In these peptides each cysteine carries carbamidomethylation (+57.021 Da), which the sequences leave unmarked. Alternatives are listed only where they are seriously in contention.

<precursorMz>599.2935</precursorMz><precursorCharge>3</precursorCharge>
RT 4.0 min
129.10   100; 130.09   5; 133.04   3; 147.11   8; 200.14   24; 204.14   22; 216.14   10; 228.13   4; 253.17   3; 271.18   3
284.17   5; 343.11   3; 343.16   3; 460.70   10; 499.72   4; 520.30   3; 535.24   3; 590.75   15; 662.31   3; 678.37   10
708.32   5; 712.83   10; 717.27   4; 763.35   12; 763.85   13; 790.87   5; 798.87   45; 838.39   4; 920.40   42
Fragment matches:
147.11  y1 +K
204.14  y2 +G
708.32  y7
920.40  y9 +PD
460.70  y9++
662.31  y13++
712.83  y14++ +T
763.35  y15++ +T
798.87  y16++ +A
200.14  b2 +AK
271.18  b3 +A
129.10  y1-H2O
130.09  y1-NH3
253.17  b3-H2O
228.13  b5-H2O++
216.14  int SK
763.85  y15++ isotope
Best match: AKATTSTSKPDSNSTDGK [strong, 90%]
Modifications: none; Elemental formula: C71H122N22O32; Precursor mass error: -0.5 ppm; Explained intensity: 84%; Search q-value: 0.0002; Protein match: MSP domain-containing protein (100114006, A0A7M7G1Q1); Residues: 140-157; Species: Nasonia vitripennis; Precursor neutral mass: 1794.859 Da

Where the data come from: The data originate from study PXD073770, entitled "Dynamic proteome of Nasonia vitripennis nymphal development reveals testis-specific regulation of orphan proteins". The origin of the sample is Nasonia vitripennis. Digestion enzyme: trypsin. Instrument used: Q Exactive HF.